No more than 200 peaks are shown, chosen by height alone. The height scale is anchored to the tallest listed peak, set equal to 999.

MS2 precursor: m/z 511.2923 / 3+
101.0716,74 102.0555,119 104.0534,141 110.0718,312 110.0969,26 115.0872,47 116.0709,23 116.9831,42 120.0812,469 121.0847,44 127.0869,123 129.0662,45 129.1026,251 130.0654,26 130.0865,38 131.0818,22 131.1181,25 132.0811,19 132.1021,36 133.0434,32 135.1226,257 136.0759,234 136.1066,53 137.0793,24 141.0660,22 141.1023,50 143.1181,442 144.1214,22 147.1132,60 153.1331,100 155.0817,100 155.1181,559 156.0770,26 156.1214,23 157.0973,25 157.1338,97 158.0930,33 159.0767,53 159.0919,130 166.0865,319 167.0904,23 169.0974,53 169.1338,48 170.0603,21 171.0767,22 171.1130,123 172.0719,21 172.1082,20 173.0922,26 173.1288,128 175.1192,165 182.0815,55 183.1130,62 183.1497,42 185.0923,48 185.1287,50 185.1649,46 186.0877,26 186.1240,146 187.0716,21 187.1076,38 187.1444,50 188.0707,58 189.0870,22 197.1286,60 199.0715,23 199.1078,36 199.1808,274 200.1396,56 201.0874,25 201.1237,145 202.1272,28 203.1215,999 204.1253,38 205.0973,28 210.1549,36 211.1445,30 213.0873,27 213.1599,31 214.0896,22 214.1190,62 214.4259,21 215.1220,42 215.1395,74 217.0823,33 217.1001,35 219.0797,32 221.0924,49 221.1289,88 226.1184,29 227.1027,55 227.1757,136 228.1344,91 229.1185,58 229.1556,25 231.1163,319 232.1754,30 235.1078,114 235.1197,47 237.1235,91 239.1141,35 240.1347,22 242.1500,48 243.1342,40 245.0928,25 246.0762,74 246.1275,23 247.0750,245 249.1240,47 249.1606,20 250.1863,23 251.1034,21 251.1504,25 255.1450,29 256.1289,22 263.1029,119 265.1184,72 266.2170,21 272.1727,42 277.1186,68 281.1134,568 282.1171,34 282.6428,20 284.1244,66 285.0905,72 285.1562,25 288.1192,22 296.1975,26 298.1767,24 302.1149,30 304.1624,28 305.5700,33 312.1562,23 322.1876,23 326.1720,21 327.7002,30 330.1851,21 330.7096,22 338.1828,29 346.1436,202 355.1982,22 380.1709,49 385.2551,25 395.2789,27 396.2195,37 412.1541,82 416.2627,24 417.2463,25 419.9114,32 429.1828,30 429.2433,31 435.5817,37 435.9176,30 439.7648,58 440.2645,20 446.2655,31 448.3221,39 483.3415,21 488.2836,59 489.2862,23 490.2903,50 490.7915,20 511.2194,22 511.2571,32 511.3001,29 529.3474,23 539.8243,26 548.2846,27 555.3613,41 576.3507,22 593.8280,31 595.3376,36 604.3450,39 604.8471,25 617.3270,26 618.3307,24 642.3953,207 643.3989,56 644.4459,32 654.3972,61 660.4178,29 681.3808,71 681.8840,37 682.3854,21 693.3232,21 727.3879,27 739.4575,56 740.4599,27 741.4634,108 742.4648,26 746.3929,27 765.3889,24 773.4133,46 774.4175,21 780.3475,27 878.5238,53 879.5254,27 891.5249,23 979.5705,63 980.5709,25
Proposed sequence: GLGPEVTHVSGLLPR, probability 99%
Mods: none; Elemental formula: C68H114N20O20; Calculated mass: 1530.8518 Da; Precursor mass error: +2.1 ppm; Measured neutral mass: 1530.855 Da; Cleavage: one end was not made by the enzyme; Order taken from the database: G1-L2, G11-L12
Fragment annotation:
mz,ion
102.0555,Imm-E
110.0718,Imm-H
143.1181,a2
144.1214,a2 isotope
158.0930,y1-NH3
171.1130,b2
175.1192,y1
200.1396,a3
228.1344,b3
255.1450,y2-NH3
272.1727,y2
385.2551,y3
435.5817,y12+++
435.9176,y12+++ isotope
439.7648,y8++
440.2645,y8++ isotope
490.2903,y9++
490.7915,y9++ isotope
539.8243,y10++
555.3613,y5
595.3376,y11-H2O++
604.3450,y11++
604.8471,y11++ isotope
642.3953,y6
643.3989,y6 isotope
681.3808,y13++
681.8840,y13++ isotope
682.3854,y13++ 2nd isotope
741.4634,y7
742.4648,y7 isotope
878.5238,y8
879.5254,y8 isotope
979.5705,y9
980.5709,y9 isotope

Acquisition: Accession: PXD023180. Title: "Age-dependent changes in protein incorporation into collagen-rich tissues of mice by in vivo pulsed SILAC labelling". Material from Mus musculus was analysed. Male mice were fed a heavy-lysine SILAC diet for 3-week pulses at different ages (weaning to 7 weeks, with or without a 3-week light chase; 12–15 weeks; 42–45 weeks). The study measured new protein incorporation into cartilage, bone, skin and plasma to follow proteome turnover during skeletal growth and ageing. Digestion enzyme: trypsin. Fragmentation technique: HCD.